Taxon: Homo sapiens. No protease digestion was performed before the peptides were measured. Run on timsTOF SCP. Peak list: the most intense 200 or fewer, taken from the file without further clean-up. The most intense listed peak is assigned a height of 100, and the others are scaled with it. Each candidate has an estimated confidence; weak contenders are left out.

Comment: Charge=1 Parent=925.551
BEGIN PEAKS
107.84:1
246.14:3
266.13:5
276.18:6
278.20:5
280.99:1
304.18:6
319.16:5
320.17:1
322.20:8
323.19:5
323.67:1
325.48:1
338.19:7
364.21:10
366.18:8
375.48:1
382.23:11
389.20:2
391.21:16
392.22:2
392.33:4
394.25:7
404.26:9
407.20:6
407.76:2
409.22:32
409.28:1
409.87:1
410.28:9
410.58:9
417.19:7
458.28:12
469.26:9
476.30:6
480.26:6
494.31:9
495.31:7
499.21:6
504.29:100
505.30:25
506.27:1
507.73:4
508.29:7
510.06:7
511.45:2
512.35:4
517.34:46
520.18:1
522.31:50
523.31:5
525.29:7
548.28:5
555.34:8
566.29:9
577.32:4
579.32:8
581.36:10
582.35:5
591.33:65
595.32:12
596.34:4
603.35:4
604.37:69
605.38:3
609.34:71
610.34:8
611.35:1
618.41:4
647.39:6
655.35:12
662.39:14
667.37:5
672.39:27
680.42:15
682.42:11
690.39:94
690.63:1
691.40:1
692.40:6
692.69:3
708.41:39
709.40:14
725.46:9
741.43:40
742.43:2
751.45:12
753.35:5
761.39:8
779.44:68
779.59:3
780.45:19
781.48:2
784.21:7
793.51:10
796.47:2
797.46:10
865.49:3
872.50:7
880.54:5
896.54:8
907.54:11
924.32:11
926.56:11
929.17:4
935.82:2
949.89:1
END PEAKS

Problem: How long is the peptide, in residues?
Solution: Peptide length = 9 residues.

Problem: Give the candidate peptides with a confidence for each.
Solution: ALHSISVAK (confidence 99%)

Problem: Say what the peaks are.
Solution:
b3: 322.20
b4-H2O: 391.21
y4: 404.26
b4: 409.22
a5: 494.31
b5-H2O: 504.29
b5-H2O isotope: 505.30
y5: 517.34
b5: 522.31
b5 isotope: 523.31
b6-H2O: 591.33
y6: 604.37
y6 isotope: 605.38
b6: 609.34
b6 isotope: 610.34
b6 2nd isotope: 611.35
a7: 680.42
b7-H2O: 690.39
b7-H2O isotope: 691.40
b7: 708.41
b7 isotope: 709.40
y7: 741.43
y7 isotope: 742.43
a8: 751.45
b8: 779.44
b8 isotope: 780.45
parent-H2O: 907.54

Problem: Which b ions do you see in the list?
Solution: b3, b4, b5, b6, b7 and b8.

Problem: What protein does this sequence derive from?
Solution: WASH complex subunit 4 (WASHC4, Q2M389), residues 512 to 520.

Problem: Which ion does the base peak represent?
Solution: The signal at m/z 504.29 is annotated b5-H2O: the first 5 residues (ALHSI), charge 1+ after loss of water.